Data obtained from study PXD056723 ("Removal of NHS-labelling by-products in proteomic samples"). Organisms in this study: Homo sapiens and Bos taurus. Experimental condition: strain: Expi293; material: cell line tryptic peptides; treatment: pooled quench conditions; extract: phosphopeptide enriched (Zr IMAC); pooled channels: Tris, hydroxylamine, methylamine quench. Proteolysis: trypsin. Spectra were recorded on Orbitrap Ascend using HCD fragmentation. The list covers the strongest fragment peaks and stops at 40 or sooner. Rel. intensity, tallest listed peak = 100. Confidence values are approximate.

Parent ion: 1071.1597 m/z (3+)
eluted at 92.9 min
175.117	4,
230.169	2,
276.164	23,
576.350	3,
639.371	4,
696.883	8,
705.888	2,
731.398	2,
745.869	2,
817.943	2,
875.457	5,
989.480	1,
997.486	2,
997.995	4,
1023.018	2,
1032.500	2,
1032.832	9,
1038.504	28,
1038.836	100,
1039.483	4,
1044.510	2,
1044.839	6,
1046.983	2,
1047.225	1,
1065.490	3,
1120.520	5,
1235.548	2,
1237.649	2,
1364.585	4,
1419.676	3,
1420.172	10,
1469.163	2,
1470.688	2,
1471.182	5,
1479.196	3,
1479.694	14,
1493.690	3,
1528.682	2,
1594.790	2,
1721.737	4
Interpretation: (+304.21)-K(+304.21)REEGS(+79.97)DIEDEDMEELLNDTR - high, 99%
Molecular formula: C116[13C]14H214N31[15N]4O54PS
Monoisotopic mass: 3210.4885 Da
From protein: ATP-dependent RNA helicase DDX55 (DDX55, Q8NHQ9)
Species: Homo sapiens
Precursor neutral mass: 3210.457 Da
Fragment assignments:
175.117 y1
276.164 y2
576.350 b4²⁺
639.371 b6-H3PO4²⁺
696.883 b7-H3PO4²⁺
731.398 y6
745.869 b7²⁺
817.943 b9-H3PO4²⁺
875.457 b10-H3PO4²⁺
989.480 y8
997.486 b12-H3PO4²⁺
997.995 b12-H3PO4²⁺ iso1
1038.504 precursor-H3PO4³⁺
1038.836 precursor-H3PO4³⁺ iso1
1065.490 precursor-NH3³⁺
1120.520 y9
1235.548 y10
1364.585 y11
1419.676 b19-H3PO4²⁺
1420.172 b19-H3PO4²⁺ iso1
1721.737 y14